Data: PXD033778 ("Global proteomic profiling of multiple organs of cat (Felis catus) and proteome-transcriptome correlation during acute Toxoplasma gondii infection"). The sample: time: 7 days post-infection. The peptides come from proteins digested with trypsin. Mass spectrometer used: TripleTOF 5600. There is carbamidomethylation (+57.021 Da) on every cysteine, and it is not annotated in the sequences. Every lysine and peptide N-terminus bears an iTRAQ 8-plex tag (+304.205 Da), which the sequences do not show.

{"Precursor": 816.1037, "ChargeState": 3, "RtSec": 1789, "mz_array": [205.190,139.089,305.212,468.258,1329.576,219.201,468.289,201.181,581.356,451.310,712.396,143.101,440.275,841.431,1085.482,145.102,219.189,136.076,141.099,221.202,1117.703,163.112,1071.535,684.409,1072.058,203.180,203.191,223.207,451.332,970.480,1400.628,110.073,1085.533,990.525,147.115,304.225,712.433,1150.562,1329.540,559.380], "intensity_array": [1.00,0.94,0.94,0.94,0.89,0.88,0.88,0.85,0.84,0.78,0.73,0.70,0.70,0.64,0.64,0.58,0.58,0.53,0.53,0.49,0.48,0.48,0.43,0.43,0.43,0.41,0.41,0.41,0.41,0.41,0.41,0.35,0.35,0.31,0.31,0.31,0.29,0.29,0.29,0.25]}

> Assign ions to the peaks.
136.076 = Imm-Y; 305.212 = whole tag; 440.275 = a1; 451.310 = y1; 581.356 = b2; 684.409 = a3; 712.396 = b3; 841.431 = b4; 970.480 = b5; 1085.533 = b6; 1117.703 = y4; 1329.576 = b8; 1400.628 = b9

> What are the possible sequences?
YLMEEDEDAYKK
How sure: 0.99

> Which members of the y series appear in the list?
y1 and y4.

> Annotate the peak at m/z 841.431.
m/z 841.431 represents b4, namely the first 4 residues (YLME), charge 1+.

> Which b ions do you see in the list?
b2, b3, b4, b5, b6, b8 and b9.

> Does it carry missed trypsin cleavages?
1, located after K11.